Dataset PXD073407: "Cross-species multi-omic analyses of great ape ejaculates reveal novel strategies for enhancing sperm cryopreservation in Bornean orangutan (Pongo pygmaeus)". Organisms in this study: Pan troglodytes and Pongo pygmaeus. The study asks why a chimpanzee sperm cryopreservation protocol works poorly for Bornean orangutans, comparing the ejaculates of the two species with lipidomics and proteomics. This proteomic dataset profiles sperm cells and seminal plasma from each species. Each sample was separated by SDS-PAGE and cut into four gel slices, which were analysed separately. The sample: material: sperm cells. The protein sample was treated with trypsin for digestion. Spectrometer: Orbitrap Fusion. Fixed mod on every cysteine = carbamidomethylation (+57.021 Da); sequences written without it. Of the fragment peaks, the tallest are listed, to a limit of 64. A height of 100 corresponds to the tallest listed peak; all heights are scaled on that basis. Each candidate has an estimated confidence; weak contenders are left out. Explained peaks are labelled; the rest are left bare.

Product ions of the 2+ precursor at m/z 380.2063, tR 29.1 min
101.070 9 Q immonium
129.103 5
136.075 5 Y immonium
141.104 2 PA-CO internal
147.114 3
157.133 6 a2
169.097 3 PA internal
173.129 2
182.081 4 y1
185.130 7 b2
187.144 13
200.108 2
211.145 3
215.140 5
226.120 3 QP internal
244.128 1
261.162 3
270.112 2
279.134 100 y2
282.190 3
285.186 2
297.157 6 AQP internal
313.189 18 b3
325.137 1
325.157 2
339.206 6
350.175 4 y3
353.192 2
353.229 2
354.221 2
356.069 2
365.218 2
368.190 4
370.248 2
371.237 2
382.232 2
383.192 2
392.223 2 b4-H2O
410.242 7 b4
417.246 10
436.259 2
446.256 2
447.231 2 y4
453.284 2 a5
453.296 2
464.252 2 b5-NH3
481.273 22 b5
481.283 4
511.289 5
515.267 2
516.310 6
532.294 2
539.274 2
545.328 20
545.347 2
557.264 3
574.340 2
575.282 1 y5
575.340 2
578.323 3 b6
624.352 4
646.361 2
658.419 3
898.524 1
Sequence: LAQPAPY 0.95
Elemental formula: C36H54N8O10
Theoretical neutral mass: 758.3963 Da
Error: +2.3 ppm
Share of listed intensity explained: 58%
Backbone bonds with an ion: 5 of 6
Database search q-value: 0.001
Protein: Glyceraldehyde-3-phosphate dehydrogenase (GAPDHS, H2QG30)
Organism: Pan troglodytes
Specificity: one end was not made by the enzyme
Order not fixed by the main ion series: L1-A2